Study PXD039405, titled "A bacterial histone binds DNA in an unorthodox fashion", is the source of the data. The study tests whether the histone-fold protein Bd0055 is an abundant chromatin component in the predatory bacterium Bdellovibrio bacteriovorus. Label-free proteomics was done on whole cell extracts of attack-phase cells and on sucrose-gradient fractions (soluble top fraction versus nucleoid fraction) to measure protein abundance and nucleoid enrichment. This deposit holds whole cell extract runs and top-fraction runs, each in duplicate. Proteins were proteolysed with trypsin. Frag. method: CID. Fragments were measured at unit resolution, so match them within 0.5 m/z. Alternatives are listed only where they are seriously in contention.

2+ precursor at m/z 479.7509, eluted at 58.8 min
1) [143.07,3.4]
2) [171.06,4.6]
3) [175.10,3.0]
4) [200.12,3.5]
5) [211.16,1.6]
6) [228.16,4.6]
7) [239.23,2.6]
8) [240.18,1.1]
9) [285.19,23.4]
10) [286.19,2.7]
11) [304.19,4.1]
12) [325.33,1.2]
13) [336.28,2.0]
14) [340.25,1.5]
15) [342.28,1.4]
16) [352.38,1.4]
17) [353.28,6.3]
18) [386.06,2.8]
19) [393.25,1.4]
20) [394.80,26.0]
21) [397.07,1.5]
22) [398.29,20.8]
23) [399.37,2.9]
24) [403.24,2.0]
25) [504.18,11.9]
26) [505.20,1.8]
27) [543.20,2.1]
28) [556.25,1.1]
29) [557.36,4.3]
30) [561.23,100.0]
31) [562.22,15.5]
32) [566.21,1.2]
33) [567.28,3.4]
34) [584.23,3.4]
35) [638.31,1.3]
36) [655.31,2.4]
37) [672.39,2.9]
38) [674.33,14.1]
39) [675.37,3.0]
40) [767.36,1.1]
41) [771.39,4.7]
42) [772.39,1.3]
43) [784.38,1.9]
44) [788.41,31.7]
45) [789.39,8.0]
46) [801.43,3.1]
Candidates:
* GINLGEAER: 99%
Modifications: none
Formula: C39H67N13O15
Theoretical neutral mass: 957.4880 Da
Explained intensity: 85%
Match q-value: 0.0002
From protein: NADP-dependent malic enzyme (B9G79_09885, A0A1Z3N8R4)
Residues: 535-543
Residues whose order the peaks leave open: G1-I2
Annotated peaks:
1) [143.07,3.4] <a2>
2) [171.06,4.6] <b2>
3) [175.10,3.0] <y1>
4) [200.12,3.5] <?>
5) [211.16,1.6] <?>
6) [228.16,4.6] <?>
7) [239.23,2.6] <?>
8) [240.18,1.1] <?>
9) [285.19,23.4] <b3>
10) [286.19,2.7] <?>
11) [304.19,4.1] <y2>
12) [325.33,1.2] <?>
13) [336.28,2.0] <?>
14) [340.25,1.5] <?>
15) [342.28,1.4] <?>
16) [352.38,1.4] <?>
17) [353.28,6.3] <?>
18) [386.06,2.8] <?>
19) [393.25,1.4] <?>
20) [394.80,26.0] <y7^2+>
21) [397.07,1.5] <?>
22) [398.29,20.8] <b4>
23) [399.37,2.9] <b4 isotope>
24) [403.24,2.0] <?>
25) [504.18,11.9] <y4>
26) [505.20,1.8] <y4 isotope>
27) [543.20,2.1] <y5-H2O>
28) [556.25,1.1] <?>
29) [557.36,4.3] <?>
30) [561.23,100.0] <y5>
31) [562.22,15.5] <y5 isotope>
32) [566.21,1.2] <?>
33) [567.28,3.4] <b6-NH3>
34) [584.23,3.4] <b6>
35) [638.31,1.3] <?>
36) [655.31,2.4] <b7>
37) [672.39,2.9] <?>
38) [674.33,14.1] <y6>
39) [675.37,3.0] <y6 isotope>
40) [767.36,1.1] <?>
41) [771.39,4.7] <y7-NH3>
42) [772.39,1.3] <y7-NH3 isotope>
43) [784.38,1.9] <b8>
44) [788.41,31.7] <y7>
45) [789.39,8.0] <y7 isotope>
46) [801.43,3.1] <?>